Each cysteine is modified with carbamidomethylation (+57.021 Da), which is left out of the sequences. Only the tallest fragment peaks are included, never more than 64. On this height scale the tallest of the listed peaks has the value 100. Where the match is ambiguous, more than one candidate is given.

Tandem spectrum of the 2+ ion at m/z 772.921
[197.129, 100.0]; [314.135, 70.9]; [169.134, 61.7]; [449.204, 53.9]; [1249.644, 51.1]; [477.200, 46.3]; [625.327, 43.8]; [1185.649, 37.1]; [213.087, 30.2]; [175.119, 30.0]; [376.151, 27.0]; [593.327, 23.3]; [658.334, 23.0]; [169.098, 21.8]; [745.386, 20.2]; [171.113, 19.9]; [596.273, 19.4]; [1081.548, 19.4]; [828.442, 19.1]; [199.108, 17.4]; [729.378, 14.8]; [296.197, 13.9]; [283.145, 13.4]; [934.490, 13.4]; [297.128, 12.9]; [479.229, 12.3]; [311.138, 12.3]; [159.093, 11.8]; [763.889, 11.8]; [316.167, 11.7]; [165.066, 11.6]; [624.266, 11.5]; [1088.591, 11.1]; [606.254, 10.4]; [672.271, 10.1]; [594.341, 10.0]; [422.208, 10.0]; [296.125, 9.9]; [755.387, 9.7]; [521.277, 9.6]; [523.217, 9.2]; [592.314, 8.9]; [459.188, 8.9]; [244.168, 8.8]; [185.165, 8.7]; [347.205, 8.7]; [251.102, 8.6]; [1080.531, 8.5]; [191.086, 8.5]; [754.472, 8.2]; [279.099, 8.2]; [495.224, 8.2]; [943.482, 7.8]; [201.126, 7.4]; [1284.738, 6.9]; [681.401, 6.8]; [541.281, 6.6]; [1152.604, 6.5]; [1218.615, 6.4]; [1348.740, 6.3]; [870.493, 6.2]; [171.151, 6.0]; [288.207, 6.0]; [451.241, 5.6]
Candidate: VPVPAFYIHVM[Oxidation]QK, 0.99
Modified residues: oxidation on M11
Calculated monoisotopic mass: 1543.8221 Da
Intensity explained: 42%
Cleavages seen: 8 of 12
Order not fixed by the main ion series: V1-P2, Y7-I8, M11-K13
Fragment assignments: 422.208 (y3) | 521.277 (y4) | 658.334 (y5) | 934.490 (y7) | 1081.548 (y8) | 541.281 (y8++) | 1152.604 (y9) | 1249.644 (y10) | 625.327 (y10++) | 197.129 (b2) | 296.197 (b3) | 594.341 (y5-CH4SO) | 1088.591 (y9-CH4SO) | 1185.649 (y10-CH4SO) | 593.327 (y10-CH4SO++) | 169.134 (a2) | 316.167 (int(PAF)) | 479.229 (int(PAFY)) | 592.314 (int(PAFYI)) | 729.378 (int(PAFYIH))

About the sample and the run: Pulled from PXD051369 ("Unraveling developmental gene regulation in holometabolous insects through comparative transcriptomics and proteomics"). The biological material was derived from Bombyx mori. Sample details: material: whole animal; time: pupa, day 3 post-pupation; stage: pupa. Protease used: trypsin. Instrument and fragmentation method: Orbitrap Exploris 480, HCD.